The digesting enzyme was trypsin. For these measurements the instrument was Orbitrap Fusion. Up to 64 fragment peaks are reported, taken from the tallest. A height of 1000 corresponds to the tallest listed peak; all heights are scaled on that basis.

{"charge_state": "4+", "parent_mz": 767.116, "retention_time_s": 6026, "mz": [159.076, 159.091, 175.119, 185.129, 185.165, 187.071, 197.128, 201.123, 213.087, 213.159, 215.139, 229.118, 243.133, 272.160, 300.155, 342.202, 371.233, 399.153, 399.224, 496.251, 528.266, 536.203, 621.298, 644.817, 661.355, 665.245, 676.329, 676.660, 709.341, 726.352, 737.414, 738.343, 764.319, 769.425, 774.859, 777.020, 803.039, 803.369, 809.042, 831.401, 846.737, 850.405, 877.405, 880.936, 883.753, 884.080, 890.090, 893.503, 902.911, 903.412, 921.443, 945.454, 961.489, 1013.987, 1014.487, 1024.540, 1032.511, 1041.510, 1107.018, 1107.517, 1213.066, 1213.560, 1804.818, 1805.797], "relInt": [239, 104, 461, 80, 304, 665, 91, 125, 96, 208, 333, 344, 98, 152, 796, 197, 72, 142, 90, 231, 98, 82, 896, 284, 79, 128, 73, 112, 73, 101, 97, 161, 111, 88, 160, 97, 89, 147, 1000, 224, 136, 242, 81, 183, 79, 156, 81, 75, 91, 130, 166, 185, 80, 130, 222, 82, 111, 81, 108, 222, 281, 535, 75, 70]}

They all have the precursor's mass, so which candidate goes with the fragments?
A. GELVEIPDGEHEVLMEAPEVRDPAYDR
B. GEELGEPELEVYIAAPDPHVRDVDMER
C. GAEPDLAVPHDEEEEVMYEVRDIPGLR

The answer is A.

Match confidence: 0.99
Ions assigned:
175.12 → y1
621.30 → y5
496.25 → y8^2
644.82 → y11^2
709.34 → y12^2
774.86 → y13^2
831.40 → y14^2
880.94 → y15^2
945.45 → y16^2
1013.99 → y17^2
676.33 → y17^3
1107.02 → y19^2
738.34 → y19^3
1213.07 → y21^2
809.04 → y21^3
846.74 → y22^3
187.07 → b2
300.16 → b3
399.22 → b4
528.27 → b5
159.08 → a2
272.16 → a3
185.17 → internal LV-28
201.12 → internal VE-28
213.09 → internal PD
213.16 → internal LV
215.14 → internal EL-28
229.12 → internal VE
243.13 → internal EL
342.20 → internal ELV
399.15 → internal PDGE
676.66 → y17^3 isotope
1014.49 → y17^2 isotope
1107.52 → y19^2 isotope
1213.56 → y21^2 isotope